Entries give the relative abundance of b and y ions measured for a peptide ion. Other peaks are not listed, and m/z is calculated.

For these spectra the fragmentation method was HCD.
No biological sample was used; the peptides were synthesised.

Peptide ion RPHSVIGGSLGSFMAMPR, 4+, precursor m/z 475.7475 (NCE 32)
175.119 9 y1
196.114 1 b3++
239.630 2 b4++
254.161 24 b2
272.172 19 y2
289.164 5 b5++
303.149 3 y5++
345.706 5 b6++
354.533 1 b11+++
374.217 4 b7++
376.683 1 y6++
383.544 1 b12+++
391.220 3 b3
402.727 14 b8++
403.212 25 y3
446.243 37 b9++
474.249 100 y4
476.247 12 b14+++
478.252 4 b4
502.785 6 b10++
531.296 23 b11++
574.812 11 b12++
577.320 14 b5
605.290 63 y5
648.346 2 b13++
690.405 10 b6
747.426 3 b7
752.358 11 y6
804.448 7 b8
839.390 3 y7
891.480 19 b9
896.412 5 y8
1004.564 3 b10
1061.585 2 b11
1148.617 4 b12

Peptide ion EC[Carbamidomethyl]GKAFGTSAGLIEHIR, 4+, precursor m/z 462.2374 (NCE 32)
175.119 30 y1
213.135 11 y3++
277.656 5 y4++
288.203 17 y2
290.081 5 b2
303.515 3 y8+++
334.198 23 y5++
390.740 11 y6++
419.251 62 y7++
425.262 54 y3
434.238 3 y12+++
454.769 42 y8++
498.285 32 y9++
519.623 7 y15+++
548.809 6 y10++
554.305 100 y4
572.966 4 y16+++
577.320 14 y11++
650.854 3 y12++
667.389 80 y5
686.373 4 y13++
780.473 12 y6
837.494 35 y7
908.531 10 y8
995.563 6 y9

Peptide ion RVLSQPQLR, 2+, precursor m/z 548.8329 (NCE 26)
175.119 89 y1
256.177 11 b2
369.261 21 b3
405.235 15 b7++
456.293 10 b4
461.777 21 b8++
513.314 39 y4
584.352 100 b5
728.405 17 y6
809.463 53 b7
841.489 26 y7
922.547 72 b8
940.557 69 y8

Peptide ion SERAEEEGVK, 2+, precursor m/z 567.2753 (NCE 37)
147.113 71 y1
217.082 6 b2
246.181 8 y2
303.203 17 y3
373.183 4 b3
432.245 11 y4
444.220 2 b4
459.238 4 y8++
573.263 17 b5
702.305 30 b6
761.368 4 y7
831.348 26 b7
888.369 100 b8
987.438 23 b9

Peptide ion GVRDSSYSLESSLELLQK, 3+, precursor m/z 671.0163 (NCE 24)
147.113 24 y1
275.171 23 y2
388.255 28 y3
426.696 12 b8++
459.269 8 y8++
483.238 22 b9++
501.340 32 y4
523.790 6 y9++
547.759 52 b10++
580.332 6 y10++
591.275 22 b11++
623.848 3 y11++
630.382 69 y5
634.791 6 b12++
691.333 6 b13++
755.855 17 b14++
765.353 29 b7
812.397 11 b15++
830.498 49 y7
852.385 57 b8
868.939 7 b16++
917.530 100 y8
932.968 4 b17++
965.469 40 b9
1046.573 53 y9
1094.511 18 b10
1159.657 6 y10
1181.543 3 b11
1268.575 5 b12